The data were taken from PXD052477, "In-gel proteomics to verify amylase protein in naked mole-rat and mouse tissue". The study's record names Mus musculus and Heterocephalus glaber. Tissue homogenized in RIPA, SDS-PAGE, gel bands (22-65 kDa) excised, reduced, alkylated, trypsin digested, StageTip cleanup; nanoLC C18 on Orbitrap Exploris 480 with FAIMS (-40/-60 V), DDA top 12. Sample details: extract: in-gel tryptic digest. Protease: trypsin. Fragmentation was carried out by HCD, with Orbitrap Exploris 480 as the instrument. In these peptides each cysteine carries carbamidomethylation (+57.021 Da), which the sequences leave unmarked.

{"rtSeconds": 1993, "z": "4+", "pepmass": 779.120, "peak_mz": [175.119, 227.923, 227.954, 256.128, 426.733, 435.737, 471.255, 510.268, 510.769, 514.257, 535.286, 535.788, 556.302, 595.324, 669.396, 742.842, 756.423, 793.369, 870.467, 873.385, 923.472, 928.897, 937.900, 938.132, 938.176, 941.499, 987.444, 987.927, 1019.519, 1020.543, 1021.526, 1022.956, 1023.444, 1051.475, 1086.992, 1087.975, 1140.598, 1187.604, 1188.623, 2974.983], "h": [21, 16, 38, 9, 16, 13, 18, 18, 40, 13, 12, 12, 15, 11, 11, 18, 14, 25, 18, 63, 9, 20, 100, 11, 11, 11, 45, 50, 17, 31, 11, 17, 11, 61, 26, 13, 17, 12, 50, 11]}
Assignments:
* 175.119 = y1+
* 426.733 = b9-H2O++
* 435.737 = b9++
* 471.255 = b10++
* 535.286 = b12++
* 535.788 = b12++ iso1
* 556.302 = b6+
* 669.396 = b7+
* 742.842 = y14++
* 756.423 = b8+
* 793.369 = y15++
* 870.467 = b9+
* 873.385 = y16++
* 928.897 = y17-H2O++
* 937.900 = y17++
* 941.499 = b10+
* 987.444 = y18++
* 1022.956 = y19++
* 1051.475 = y20++
* 1086.992 = y21++
* 1140.598 = b13+
Proposed sequence: KVEGAALSNAAGAVECTSQAGDRGSVSSYDR (strong)
Calculated mass: 3112.4480 Da; Explained intensity: 59%; Bonds covered: 13 of 30; Source protein: Protein kinase C and casein kinase substrate in neurons protein 1 (Pacsin1, A0AAX6P9P7); Species: Heterocephalus glaber; Residues whose order the peaks leave open: K1-A6, S18-D30